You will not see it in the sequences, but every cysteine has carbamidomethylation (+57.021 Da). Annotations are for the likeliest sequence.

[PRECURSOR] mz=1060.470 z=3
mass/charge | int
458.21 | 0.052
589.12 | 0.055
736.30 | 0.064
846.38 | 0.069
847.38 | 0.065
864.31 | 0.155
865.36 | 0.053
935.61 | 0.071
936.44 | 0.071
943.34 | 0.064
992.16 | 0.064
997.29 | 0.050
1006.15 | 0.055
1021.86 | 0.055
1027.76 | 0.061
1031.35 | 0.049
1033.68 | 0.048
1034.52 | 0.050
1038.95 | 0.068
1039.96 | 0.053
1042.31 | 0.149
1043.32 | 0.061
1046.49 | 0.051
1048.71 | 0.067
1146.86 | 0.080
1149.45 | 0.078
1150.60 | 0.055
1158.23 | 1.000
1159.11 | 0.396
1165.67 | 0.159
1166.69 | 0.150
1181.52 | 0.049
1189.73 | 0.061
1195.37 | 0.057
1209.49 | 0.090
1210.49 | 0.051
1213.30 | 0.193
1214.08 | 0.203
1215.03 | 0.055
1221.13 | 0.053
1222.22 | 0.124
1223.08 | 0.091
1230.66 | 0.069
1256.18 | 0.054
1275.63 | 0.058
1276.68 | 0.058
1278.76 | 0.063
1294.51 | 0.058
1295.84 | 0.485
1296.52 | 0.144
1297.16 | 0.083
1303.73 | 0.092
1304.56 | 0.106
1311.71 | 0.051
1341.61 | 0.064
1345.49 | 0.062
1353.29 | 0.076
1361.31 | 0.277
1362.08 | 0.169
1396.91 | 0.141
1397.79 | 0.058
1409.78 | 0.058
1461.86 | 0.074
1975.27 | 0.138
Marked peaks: y10+ 1209.49; y21++ 1158.23; y22++ +Q 1222.22; y23++ +F 1295.84; y24++ +M 1361.31; y25++ +A 1396.91; b4+ 458.21; b5+ +M 589.12; b6+ +F 736.30; b7+ +Q 864.31; b10+ +PSF 1195.37; y11-H2O+ 1304.56; b7-H2O+ 846.38; b9-NH3+ 1031.35; b7+ isotope 865.36; y10+ isotope 1210.49
Candidates, best first: {"CPEAMFQPSFLGMESSGIHETSYNSIMK as its M+1 isotope": "90%"}
Mods: only the fixed ones | Theoretical neutral mass: 3177.3916 Da | Measured neutral mass: 3178.388 Da (M+1 peak) | Order taken from the database: C1-E3, P8-F10, L11-I18, H19-K28

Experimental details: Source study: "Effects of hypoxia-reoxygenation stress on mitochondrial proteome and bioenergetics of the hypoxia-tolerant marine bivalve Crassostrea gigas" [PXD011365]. Biological source: Magallana gigas. Experimental condition: material: gill mitochondria; extract: phosphoprotein-enriched mitochondrial proteins. Protein cleavage by trypsin. Fragment tolerance: 0.5 m/z.